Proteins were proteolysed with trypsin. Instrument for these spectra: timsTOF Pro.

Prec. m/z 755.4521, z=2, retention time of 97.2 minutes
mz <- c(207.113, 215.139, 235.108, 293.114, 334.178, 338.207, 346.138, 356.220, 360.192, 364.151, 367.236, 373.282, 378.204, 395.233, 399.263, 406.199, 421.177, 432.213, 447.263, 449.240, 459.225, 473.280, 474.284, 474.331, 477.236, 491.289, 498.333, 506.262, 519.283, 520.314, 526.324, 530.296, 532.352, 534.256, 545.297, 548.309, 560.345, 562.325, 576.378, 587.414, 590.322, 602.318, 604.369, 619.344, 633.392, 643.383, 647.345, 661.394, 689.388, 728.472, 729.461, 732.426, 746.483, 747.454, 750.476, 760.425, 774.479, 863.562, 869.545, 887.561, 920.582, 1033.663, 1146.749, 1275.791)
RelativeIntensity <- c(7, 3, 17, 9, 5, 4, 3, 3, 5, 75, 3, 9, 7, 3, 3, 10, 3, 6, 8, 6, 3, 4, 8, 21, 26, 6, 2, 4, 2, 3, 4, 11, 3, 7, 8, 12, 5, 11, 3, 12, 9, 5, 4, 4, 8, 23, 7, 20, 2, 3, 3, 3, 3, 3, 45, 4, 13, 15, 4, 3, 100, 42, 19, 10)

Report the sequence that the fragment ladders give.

For precursor m/z 755.4521 and charge 2+: neutral mass 1508.890 Da.

Stepping through the y ions from the C-terminus, beginning from water plus a proton (19.018):
y 373.282: +354.264 = residues not identified by this step
y 474.331: +101.049 = T
y 587.414: +113.083 = L/I
y 750.476: +163.062 = Y
y 863.562: +113.086 = L/I
y 920.582: +57.020 = G
y 1033.663: +113.081 = L/I
y 1146.749: +113.086 = L/I
y 1275.791: +129.042 = E
Last y ion to whole peptide (MH+): 234.11 = maybe A + Y, or F + S, or H + P; order not shown

The b series is read from the N-terminus and starts from a proton (1.007):
b2 235.108: +234.101 = maybe A + Y, or F + S, or H + P; order not shown
b3 364.151: +129.043 = E
b4 477.236: +113.085 = L/I
b5 590.322: +113.086 = L/I
b6 647.345: +57.023 = G
b7 760.425: +113.080 = L/I

The steps fix (234.101 Da)ELLGLYLT(354.264 Da), where a mass stands for residues that they leave open. L = Leu or Ile.

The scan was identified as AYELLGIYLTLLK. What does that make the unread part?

- AY: calculated 234.100, observed 234.101
- LLK: calculated 354.263, observed 354.264
Whole peptide: calculated 1508.885 Da, measured 1508.890.

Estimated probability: 99%
Peak assignments:
m/z 373.282: y3
m/z 474.331: y4
m/z 587.414: y5
m/z 750.476: y6
m/z 863.562: y7
m/z 920.582: y8
m/z 1033.663: y9
m/z 1146.749: y10
m/z 1275.791: y11
m/z 235.108: b2
m/z 364.151: b3
m/z 477.236: b4
m/z 590.322: b5
m/z 647.345: b6
m/z 760.425: b7
m/z 346.138: b3-H2O
m/z 459.225: b4-H2O
m/z 207.113: a2
m/z 449.240: a4
m/z 562.325: a5
m/z 619.344: a6
m/z 732.426: a7
m/z 215.139: internal LT
m/z 293.114: internal YE
m/z 334.178: internal GIY
m/z 338.207: internal ELL-H2O
m/z 356.220: internal ELL
m/z 360.192: internal YLT-H2O
m/z 378.204: internal YLT
m/z 406.199: internal YEL
m/z 447.263: internal LGIY
m/z 491.289: internal IYLT
m/z 519.283: internal YELL